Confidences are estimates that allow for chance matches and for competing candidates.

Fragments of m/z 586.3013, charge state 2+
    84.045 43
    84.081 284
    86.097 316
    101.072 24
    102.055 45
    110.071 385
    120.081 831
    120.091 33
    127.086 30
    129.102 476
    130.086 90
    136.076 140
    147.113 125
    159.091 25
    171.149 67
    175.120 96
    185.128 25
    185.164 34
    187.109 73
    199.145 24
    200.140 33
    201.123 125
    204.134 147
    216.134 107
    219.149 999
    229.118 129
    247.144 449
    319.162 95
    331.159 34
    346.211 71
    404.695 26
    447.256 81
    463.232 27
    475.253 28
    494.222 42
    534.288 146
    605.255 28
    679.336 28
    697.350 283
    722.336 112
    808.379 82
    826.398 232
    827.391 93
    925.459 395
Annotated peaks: 84.05 imm(E-H2O), 84.08 imm(K-NH3), 102.06 imm(E), 120.08 imm(F), 129.10 y1-H2O, 130.09 y1-NH3, 136.08 imm(Y), 147.11 y1, 171.15 internal VV-CO, 187.11 y2-NH3, 199.15 internal VV, 201.12 internal VE-CO, 204.13 y2, 216.13 internal SK, 219.15 a2, 229.12 internal VE, 247.14 b2, 319.16 y3, 331.16 internal SKD, 346.21 b3, 404.70 y7-H2O++, 447.26 y4, 463.23 y8++, 475.25 b4, 494.22 internal YSKD, 534.29 y5, 679.34 y6-H2O, 697.35 y6, 808.38 y7-H2O, 826.40 y7, 925.46 y8
ID: FVVEYSKDGK (secure)
Mods: none; Monoisotopic mass: 1170.5921 Da; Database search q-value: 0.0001; Protein match: Fascin (DPMN_023724, A0A9D4LMM8); Position in protein: 92-101; Observed mass: 1170.588 Da; Order not shown by the fragments: F1-V2

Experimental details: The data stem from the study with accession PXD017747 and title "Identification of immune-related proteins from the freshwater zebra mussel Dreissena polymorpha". Sample organism: Dreissena polymorpha. Digestion enzyme: trypsin. The peptides were measured on Q Exactive HF.